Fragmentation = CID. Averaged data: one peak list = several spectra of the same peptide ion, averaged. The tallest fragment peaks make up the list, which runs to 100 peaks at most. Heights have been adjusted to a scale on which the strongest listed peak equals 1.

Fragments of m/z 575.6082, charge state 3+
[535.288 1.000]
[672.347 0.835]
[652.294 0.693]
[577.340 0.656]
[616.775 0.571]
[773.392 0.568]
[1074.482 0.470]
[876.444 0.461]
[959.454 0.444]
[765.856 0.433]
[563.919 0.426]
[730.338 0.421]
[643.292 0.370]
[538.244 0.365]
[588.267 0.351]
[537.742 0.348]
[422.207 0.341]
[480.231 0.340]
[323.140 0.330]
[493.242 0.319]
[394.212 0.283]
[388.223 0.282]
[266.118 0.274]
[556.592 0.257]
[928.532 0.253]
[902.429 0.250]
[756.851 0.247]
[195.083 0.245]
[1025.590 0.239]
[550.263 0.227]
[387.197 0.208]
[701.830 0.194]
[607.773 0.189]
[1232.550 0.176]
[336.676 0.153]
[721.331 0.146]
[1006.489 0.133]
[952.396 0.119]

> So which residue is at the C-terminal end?
R (arginine).

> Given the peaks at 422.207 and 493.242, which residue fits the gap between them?
Taking the difference yields 71.035, in agreement with alanine (A), residue mass 71.037.

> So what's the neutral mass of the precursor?
1723.803 Da, the result of (m/z minus 1.00728) times 3.

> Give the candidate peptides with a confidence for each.
GHAGVAGTN(deam)GETHFNVR
Match confidence: 0.99

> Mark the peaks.
388.22: y3, 535.29: y4, 672.35: y5, 336.68: y5^2, 773.39: y6, 387.20: y6^2, 902.43: y7, 959.45: y8, 480.23: y8^2, 1074.48: y9, 537.74: y9^2, 588.27: y10^2, 1232.55: y11, 616.78: y11^2, 652.29: y12^2, 701.83: y13^2, 730.34: y14^2, 765.86: y15^2, 556.59: y16^3, 195.08: b2, 266.12: b3, 323.14: b4, 422.21: b5, 493.24: b6, 550.26: b7, 952.40: b11, 607.77: y11-18^2, 643.29: y12-18^2, 721.33: y14-18^2, 756.85: y15-18^2, 394.21: a5, 538.24: y9^2 iso1